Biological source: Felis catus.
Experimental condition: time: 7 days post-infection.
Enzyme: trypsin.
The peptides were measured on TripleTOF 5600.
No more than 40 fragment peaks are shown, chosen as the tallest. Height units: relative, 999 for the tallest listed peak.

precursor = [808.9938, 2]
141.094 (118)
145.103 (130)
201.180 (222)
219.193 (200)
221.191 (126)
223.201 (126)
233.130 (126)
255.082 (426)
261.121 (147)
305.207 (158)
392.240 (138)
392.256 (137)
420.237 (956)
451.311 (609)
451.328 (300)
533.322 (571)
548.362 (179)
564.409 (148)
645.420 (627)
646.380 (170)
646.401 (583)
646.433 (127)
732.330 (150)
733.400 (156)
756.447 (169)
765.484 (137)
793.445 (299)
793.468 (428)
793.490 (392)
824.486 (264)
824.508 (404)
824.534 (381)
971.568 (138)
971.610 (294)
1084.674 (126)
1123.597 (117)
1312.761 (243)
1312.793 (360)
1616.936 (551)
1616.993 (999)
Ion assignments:
451.31 → y(1) +K[iTRAQ8plex]
564.41 → y(2) +I
824.51 → y(4) +PY
971.57 → y(5) +F
1084.67 → y(6) +L
420.24 → b(1) +[iTRAQ8plex]-D
533.32 → b(2) +I
646.40 → b(3) +L
793.47 → b(4) +F
392.24 → a(1)
305.21 → cleaved tag
Putative IDs: {"[iTRAQ8plex]-DILFPYIK[iTRAQ8plex]": "near certain, 99%"}
Theoretical neutral mass: 1615.9799 Da | Mass error: -4.2 ppm | Precursor neutral mass: 1615.973 Da